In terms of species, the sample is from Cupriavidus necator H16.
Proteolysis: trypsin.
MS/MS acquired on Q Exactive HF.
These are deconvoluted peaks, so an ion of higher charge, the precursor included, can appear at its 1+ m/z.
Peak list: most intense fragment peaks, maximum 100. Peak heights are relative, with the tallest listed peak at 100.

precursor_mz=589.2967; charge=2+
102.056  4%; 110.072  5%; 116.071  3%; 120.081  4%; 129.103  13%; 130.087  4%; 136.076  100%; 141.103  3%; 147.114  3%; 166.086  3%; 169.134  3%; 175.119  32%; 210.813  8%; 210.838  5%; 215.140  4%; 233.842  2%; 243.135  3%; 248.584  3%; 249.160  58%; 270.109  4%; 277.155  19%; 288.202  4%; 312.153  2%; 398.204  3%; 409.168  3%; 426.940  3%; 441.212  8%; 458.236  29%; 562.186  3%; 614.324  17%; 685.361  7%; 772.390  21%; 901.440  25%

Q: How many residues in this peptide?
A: Residue count: 11.

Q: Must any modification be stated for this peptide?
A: Nope.

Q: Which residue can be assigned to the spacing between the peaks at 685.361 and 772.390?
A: Observed 87.029, residue mass 87.032, matched to serine (S).

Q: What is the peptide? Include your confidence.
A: {"YLESAGVPADR": "99%"}

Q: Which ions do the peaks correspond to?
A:
mz,ion
175.119,y1
458.236,y4
614.324,y6
685.361,y7
772.390,y8
901.440,y9
277.155,b2
441.212,y4-NH3
249.160,a2
215.140,int LE-CO
243.135,int LE
102.056,imm E
136.076,imm Y